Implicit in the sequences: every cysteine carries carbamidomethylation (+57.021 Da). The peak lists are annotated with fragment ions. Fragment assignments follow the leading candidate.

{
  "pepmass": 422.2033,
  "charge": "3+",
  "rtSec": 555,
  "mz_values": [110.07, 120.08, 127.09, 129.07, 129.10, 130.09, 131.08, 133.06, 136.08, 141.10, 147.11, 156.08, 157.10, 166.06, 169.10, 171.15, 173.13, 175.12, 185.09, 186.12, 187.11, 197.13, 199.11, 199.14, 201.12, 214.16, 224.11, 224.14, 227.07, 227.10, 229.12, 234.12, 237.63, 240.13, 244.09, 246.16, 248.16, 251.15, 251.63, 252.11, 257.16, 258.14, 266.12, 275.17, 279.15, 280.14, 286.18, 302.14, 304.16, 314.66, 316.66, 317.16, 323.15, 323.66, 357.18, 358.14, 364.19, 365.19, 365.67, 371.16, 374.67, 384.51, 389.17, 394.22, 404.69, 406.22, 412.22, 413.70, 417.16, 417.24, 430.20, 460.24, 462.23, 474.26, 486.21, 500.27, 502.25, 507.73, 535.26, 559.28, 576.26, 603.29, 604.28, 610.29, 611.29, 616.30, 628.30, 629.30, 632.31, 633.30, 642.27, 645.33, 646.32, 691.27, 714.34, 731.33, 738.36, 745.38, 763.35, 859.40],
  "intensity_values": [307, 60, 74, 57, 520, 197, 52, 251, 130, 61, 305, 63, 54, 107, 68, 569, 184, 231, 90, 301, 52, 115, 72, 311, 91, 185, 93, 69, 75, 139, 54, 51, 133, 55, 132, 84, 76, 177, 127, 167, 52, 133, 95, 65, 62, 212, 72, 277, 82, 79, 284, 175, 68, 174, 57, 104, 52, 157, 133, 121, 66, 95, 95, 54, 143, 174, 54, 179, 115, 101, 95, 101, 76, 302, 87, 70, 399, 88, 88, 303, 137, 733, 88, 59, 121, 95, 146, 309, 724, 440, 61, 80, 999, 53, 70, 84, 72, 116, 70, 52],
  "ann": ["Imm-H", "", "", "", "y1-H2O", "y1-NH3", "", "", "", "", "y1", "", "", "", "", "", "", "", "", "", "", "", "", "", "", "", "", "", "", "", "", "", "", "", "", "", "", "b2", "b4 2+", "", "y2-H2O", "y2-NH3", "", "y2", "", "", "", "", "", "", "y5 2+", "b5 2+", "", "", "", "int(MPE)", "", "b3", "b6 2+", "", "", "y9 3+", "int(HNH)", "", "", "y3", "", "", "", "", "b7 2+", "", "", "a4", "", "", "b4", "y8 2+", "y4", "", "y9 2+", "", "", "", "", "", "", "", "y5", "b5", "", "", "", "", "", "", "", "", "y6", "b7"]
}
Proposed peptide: IHNHMPEMQK [99%]
Mods: none; Precursor mass error: +2.2 ppm; Organism: Mus musculus; Neutral mass: 1263.588 Da

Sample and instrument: The origin of the sample is Mus musculus. The sample: material: primary myoblasts; genotype: floxed control (Tnf flox); time: 2 days differentiation; extract: cytoplasmic protein fraction. The sample was digested using trypsin. The spectra come from Orbitrap Exploris 480, and fragmentation was by HCD.